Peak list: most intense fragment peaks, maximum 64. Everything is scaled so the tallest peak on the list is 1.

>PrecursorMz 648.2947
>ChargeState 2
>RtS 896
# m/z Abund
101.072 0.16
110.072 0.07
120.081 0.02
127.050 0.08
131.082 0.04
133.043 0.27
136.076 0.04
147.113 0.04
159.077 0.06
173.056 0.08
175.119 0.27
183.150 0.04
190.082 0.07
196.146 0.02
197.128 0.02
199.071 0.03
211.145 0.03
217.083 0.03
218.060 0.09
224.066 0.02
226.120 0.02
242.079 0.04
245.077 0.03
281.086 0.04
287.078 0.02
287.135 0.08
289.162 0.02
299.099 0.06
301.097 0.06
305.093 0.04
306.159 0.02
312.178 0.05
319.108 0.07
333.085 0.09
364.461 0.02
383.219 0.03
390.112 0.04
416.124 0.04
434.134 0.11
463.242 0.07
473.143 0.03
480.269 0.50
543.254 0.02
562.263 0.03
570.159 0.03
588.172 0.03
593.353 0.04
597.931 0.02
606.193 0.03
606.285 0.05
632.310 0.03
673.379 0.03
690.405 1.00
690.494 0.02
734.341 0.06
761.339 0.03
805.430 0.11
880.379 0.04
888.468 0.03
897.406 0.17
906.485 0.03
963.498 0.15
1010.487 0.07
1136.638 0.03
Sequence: GDC[Carbamidomethyl]GTDPLPAHR, 99%
Mods: carbamidomethylation on C3
Chemical formula: C52H82N18O19S
Monoisotopic mass: 1294.5724 Da
Mass error: +1.9 ppm
Share of listed intensity explained: 72%
Bonds covered: 10 of 11
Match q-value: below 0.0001
Neutral mass: 1294.575 Da
Fragment assignments:
- y1, 175.12
- y2, 312.18
- y3, 383.22
- y4, 480.27
- y5, 593.35
- y6, 690.41
- y7, 805.43
- y8, 906.49
- y9, 963.50
- y10++, 562.26
- b2, 173.06
- b3, 333.09
- b4, 390.11
- b6, 606.19
- y4-NH3, 463.24
- y6-NH3, 673.38
- y8-H2O, 888.47
- b5-H2O, 473.14
- b6-H2O, 588.17
- a3, 305.09
- int(GT-CO), 131.08
- int(GT), 159.08
- int(PL-CO), 183.15
- int(TD-H2O), 199.07
- int(PL), 211.15
- int(TD), 217.08
- int(C[Carbamidomethyl]G), 218.06
- int(C[Carbamidomethyl]GT-H2O), 301.10
- int(PAH), 306.16
- int(C[Carbamidomethyl]GT), 319.11
- int(DC[Carbamidomethyl]GT), 434.13
- immonium H, 110.07
- immonium C(cam), 133.04

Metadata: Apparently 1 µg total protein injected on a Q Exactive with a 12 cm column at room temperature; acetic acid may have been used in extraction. Digested with trypsin. Ion dissociation was performed by HCD.